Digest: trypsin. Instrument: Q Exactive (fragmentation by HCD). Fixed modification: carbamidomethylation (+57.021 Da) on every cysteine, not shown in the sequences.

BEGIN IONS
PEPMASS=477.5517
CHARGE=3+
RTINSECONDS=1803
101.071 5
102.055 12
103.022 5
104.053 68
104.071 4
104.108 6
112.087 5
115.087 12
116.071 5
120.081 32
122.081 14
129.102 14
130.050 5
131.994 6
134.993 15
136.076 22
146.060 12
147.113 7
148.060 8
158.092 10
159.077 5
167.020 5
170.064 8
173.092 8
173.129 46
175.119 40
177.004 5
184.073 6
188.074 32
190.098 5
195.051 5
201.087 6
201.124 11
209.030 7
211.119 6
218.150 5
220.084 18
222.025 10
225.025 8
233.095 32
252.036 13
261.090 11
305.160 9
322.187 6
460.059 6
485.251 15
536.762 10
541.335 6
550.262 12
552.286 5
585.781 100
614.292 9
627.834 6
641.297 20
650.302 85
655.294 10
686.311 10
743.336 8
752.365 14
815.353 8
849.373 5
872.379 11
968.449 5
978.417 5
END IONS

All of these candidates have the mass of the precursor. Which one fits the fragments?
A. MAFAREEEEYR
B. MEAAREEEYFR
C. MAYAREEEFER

The answer is B. Totals of matched b and y ions: 2 for A, 10 for B and 2 for C.

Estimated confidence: 0.99
What each peak is: {"102.06": "imm E", "104.05": "imm M", "112.09": "imm R-NH3", "120.08": "imm F", "136.08": "imm Y", "158.09": "y1-NH3", "173.09": "internal-EA-CO", "175.12": "y1", "201.09": "internal-EA", "233.10": "a2", "261.09": "b2", "305.16": "y2-NH3", "322.19": "y2", "485.25": "y3", "550.26": "y8++", "585.78": "y9++", "614.29": "y4", "641.30": "y10-H2O++", "650.30": "y10++", "743.34": "y5", "872.38": "y6"}